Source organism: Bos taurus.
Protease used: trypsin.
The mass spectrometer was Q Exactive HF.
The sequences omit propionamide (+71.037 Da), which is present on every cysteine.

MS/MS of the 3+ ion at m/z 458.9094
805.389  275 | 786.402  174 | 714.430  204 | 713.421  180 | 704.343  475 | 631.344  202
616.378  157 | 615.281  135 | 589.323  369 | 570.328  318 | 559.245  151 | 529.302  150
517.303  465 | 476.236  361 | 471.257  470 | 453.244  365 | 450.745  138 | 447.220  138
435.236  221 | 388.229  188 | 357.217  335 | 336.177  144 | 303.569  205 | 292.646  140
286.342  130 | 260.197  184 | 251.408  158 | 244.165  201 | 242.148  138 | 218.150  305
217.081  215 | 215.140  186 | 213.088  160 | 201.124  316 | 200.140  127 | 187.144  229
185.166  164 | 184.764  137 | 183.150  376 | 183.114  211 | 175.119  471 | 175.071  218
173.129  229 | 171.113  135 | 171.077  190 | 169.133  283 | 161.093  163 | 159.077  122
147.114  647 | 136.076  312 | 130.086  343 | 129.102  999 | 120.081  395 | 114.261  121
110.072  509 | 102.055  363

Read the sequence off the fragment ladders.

Precursor: m/z 458.9094; charge: 3+; neutral mass: 1373.706 Da.

y ions read from the C-terminal end; the starting point is water plus a proton (19.018):
y1 147.114: +128.096 = K
y2 218.150: +71.036 = A
y4 476.236: +258.086 = possibly E + E
y5 589.323: +113.087 = L/I
y6 704.343: +115.020 = D
y7 805.389: +101.046 = T
MH+ exceeds the last y ion by 569.32, corresponding to a gap, not read here

b ions in order from the N-terminus, measured from a proton (1.007):
b(n) 471.257: +470.250 = a gap, not read here
b(n) 570.328: +99.071 = V
b(n) 786.402: +216.074 = perhaps D + T, or E + S (order unknown)

So far the sequence reads <gap 470.250>VTDL<gap 258.086>AK, with masses in place of the unread parts. Any L could be I.

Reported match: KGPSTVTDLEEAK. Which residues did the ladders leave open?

- KGPST: calculated 470.249, observed 470.250
- EE: calculated 258.085, observed 258.086
The peptide's calculated mass is 1373.704 Da.

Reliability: very high, 99%
Assigned peaks: 147.114 = y1, 218.150 = y2, 476.236 = y4, 589.323 = y5, 704.343 = y6, 805.389 = y7, 471.257 = b5, 570.328 = b6, 786.402 = b8, 129.102 = y1-18, 130.086 = y1-17, 200.140 = y2-18, 201.124 = y2-17, 453.244 = b5-18, 102.055 = immonium E